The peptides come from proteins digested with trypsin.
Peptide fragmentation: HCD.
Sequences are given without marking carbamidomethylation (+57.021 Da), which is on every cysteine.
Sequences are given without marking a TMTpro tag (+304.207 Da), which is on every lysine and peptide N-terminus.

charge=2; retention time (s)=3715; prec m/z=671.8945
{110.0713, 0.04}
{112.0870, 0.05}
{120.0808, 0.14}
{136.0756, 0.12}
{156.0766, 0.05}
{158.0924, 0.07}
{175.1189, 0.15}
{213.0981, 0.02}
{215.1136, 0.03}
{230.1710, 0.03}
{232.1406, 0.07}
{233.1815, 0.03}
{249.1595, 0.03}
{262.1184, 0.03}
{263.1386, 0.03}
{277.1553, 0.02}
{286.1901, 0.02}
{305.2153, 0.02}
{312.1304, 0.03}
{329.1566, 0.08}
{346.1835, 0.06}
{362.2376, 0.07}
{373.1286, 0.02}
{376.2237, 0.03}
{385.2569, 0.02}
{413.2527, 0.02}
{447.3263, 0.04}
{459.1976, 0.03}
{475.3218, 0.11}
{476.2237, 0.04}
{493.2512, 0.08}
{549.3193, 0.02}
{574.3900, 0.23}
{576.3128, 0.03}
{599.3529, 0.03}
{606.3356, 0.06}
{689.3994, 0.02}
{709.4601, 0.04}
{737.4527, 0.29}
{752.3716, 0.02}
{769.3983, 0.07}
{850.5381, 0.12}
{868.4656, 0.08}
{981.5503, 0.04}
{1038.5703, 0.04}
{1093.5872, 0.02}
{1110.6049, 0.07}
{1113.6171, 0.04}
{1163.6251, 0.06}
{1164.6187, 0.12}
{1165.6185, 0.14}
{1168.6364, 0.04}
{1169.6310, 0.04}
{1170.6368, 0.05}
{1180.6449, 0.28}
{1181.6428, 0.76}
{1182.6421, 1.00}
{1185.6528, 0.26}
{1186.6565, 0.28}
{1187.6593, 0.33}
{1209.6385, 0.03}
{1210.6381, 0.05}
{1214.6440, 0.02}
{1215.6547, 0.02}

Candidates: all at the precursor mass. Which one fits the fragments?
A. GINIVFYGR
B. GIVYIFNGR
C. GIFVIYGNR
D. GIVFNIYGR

B
For the b and y ions, the match counts are 6 for A, 13 for B, 6 for C and 8 for D.

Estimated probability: 0.99
Fragment matches:
  112.0870 imm. R-NH3
  120.0808 imm. F
  136.0756 imm. Y
  158.0924 y1-NH3
  175.1189 y1
  215.1136 y2-NH3
  232.1406 y2
  305.2153 intact tag
  329.1566 y3-NH3
  346.1835 y3
  362.2376 b1
  376.2237 internal IVY
  447.3263 a2
  475.3218 b2
  476.2237 y4-NH3
  493.2512 y4
  574.3900 b3
  606.3356 y5
  709.4601 a4
  737.4527 b4
  752.3716 y6-NH3
  769.3983 y6
  850.5381 b5
  868.4656 y7
  981.5503 y8